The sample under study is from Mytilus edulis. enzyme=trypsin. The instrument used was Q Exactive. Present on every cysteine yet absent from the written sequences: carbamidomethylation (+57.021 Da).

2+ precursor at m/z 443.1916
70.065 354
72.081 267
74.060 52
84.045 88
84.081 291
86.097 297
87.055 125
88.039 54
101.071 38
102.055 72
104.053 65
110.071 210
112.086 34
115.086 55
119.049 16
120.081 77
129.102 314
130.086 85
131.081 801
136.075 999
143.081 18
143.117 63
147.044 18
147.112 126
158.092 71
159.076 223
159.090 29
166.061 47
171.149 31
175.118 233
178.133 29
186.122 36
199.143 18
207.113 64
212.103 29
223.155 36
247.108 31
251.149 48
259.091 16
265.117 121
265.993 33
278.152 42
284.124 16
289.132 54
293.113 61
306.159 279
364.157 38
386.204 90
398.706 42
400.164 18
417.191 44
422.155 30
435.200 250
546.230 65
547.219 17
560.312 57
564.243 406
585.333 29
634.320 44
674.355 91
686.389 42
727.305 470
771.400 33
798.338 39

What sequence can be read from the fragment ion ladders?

Neutral precursor mass: 884.369 Da, from m/z 443.1916 at charge 2+.

From the C-terminus, the y series, with water plus one proton (19.018) as its origin:
y1 175.118: +156.100 = R
y2 306.159: +131.041 = M
y3 435.200: +129.041 = E
y4 564.243: +129.043 = E
y5 727.305: +163.062 = Y
From: last y ion; to: whole peptide (MH+); difference: 158.07 = tentatively A + S, or G + T, order unknown

The steps fix [158.07 Da]YEEMR, where a mass stands for residues that they leave open.

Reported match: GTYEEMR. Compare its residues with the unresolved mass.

158.07: GT, 158.069 by calculation
Whole peptide: calculated 884.370 Da, measured 884.369.

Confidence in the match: 0.99
Matched peaks:
m/z 175.118: y1
m/z 306.159: y2
m/z 435.200: y3
m/z 564.243: y4
m/z 727.305: y5
m/z 364.157: y5^2
m/z 159.076: b2
m/z 158.092: y1-17
m/z 289.132: y2-17
m/z 417.191: y3-18
m/z 546.230: y4-18
m/z 547.219: y4-17
m/z 131.081: a2
m/z 247.108: int(TY-18)
m/z 259.091: int(EE)
m/z 265.117: int(TY)
m/z 293.113: int(YE)
m/z 422.155: int(YEE)
m/z 74.060: immonium T
m/z 84.045: immonium E-18
m/z 102.055: immonium E
m/z 104.053: immonium M
m/z 112.086: immonium R-17
m/z 136.075: immonium Y